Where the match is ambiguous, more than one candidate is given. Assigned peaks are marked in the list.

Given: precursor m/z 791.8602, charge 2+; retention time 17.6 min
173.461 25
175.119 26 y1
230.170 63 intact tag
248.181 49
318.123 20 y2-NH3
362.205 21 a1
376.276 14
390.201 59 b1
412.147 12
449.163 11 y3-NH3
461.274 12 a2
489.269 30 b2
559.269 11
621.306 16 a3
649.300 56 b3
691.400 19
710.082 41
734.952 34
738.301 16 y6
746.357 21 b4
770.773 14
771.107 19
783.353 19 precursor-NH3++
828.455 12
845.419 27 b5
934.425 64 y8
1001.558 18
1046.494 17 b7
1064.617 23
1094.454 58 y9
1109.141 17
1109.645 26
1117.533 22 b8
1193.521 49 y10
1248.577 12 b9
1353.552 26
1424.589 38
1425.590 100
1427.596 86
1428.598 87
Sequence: [TMT6plex]-C[Carbamidomethyl]VC[Carbamidomethyl]PVSNAMC[Carbamidomethyl]R (99%)
Modified residues: a TMT 6/10/11-plex tag on the N-terminus, carbamidomethylation on C1, carbamidomethylation on C3 and carbamidomethylation on C10
Formula: C59[13C]4H108N19[15N]O19S4
Theoretical neutral mass: 1581.7087 Da
Precursor mass error: -1.8 ppm
Intensity explained: 48%
Protein: EGF-containing fibulin-like extracellular matrix protein 1 (EFEMP1, Q12805)
Protein's organism: Homo sapiens
Observed mass: 1581.706 Da
Stretches of unproven order: S6-N7

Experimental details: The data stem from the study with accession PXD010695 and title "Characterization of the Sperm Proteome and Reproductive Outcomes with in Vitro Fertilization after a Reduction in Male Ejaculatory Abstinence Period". The analysed material came from Homo sapiens. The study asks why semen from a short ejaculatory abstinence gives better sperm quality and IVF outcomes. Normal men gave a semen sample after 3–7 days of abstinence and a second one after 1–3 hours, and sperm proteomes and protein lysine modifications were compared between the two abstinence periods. Digestion was done with trypsin. Precursors were fragmented using HCD; instrument: Orbitrap Fusion.